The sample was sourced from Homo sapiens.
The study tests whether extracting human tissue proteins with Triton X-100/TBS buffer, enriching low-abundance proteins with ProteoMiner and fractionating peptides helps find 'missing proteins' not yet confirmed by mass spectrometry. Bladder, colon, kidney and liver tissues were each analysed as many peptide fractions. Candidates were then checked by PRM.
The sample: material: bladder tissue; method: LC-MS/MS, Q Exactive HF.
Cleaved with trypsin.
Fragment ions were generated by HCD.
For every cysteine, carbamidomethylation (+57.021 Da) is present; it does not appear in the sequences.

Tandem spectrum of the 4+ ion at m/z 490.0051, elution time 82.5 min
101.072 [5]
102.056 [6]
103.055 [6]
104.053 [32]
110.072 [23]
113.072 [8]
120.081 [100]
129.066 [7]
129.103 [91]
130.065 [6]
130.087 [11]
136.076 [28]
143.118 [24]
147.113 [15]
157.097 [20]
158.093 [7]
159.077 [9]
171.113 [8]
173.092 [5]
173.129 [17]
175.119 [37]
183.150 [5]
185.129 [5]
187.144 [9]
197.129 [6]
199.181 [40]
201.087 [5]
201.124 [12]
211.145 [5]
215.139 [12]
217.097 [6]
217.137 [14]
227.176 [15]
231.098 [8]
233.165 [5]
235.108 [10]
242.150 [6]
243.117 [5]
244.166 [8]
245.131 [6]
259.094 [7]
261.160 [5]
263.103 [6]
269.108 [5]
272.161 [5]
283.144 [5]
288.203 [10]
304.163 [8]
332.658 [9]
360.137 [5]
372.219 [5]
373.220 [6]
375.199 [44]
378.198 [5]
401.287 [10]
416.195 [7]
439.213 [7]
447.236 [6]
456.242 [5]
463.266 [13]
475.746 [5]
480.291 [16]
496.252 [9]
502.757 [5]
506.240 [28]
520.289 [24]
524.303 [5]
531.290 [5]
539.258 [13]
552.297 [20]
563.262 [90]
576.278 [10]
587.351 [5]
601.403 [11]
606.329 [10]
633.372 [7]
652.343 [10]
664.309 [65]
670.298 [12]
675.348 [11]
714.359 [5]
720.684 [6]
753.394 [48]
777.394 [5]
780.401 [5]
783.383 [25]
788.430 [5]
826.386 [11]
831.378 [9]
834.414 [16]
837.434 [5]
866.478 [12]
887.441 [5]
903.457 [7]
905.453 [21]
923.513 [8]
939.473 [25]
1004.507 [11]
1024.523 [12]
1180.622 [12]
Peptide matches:
* GVMISHSNIIAGITGMAER [almost certain]
Modifications: none
Mass error: -0.4 ppm
Matched intensity: 53%
Bonds covered: 12 of 18
Taxon: Homo sapiens
Measured neutral mass: 1955.991 Da
Peak assignments: int(AG-CO) = 101.072; immonium E = 102.056; immonium M = 104.053; immonium H = 110.072; int(AG) = 129.066; a2 = 129.103; int(GI-CO) = 143.118; b2 = 157.097; y1-NH3 = 158.093; int(TG) = 159.077; int(GI) = 171.113; int(AE-CO) = 173.092; int(IS-CO) = 173.129; y1 = 175.119; int(IA) = 185.129; int(IT-CO) = 187.144; int(IT-H2O) = 197.129; int(II-CO) = 199.181; int(AE) = 201.087; int(IS) = 201.124; int(IT) = 215.139; int(MI-CO) = 217.137; int(II) = 227.176; int(IAG) = 242.150; int(MI) = 245.131; int(GIT) = 272.161; y2 = 304.163; y6(2+) = 332.658; y3 = 375.199; y4 = 506.240; y5 = 563.262; y6 = 664.309; y7 = 777.394; b8 = 826.386; y8 = 834.414; y9-H2O = 887.441; y9 = 905.453; b9 = 939.473; b12 = 1180.622